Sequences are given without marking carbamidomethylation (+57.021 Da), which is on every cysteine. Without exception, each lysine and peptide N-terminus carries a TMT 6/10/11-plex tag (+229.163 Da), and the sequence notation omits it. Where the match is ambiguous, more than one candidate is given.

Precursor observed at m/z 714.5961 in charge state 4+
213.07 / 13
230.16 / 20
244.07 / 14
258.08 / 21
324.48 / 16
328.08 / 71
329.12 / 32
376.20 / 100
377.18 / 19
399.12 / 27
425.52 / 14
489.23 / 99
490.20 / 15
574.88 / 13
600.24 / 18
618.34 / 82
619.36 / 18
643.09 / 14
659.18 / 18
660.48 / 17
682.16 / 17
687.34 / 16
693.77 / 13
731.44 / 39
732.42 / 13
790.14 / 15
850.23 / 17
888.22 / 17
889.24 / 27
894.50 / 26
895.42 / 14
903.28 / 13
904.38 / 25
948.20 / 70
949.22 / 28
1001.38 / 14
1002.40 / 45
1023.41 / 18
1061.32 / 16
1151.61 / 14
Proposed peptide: S[Phospho]M[Oxidation]DSSDLSDGAVTLQEYLELK, 60% or SM[Oxidation]DS[Phospho]SDLSDGAVTLQEYLELK, 20% or SM[Oxidation]DSS[Phospho]DLSDGAVTLQEYLELK, 15%
From protein: ARF GTPase-activating protein GIT1 (GIT1, Q9Y2X7)
Protein positions: 410-430
Species: Homo sapiens
Peak identities for the first candidate: 376.20 y(1)+, 377.18 y(1)+ iso1, 489.23 y(2)+, 490.20 y(2)+ iso1, 574.88 b(8)++, 600.24 y(3)-H2O+, 618.34 y(3)+, 619.36 y(3)+ iso1, 659.18 b(3)+, 687.34 b(11)-H2O++, 731.44 y(4)+, 732.42 y(4)+ iso1, 850.23 b(6)-H3PO4+, 894.50 y(5)+, 895.42 y(5)+ iso1, 948.20 b(6)+, 949.22 b(6)+ iso1, 1023.41 y(6)+, 1061.32 b(7)+, 1151.61 y(7)+

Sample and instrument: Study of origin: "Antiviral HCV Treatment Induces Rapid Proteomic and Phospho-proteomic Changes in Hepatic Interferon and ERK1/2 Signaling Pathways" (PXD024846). Sample: Homo sapiens. Spectra from Orbitrap Fusion. Fragments were measured at unit resolution, so match them within 0.5 m/z.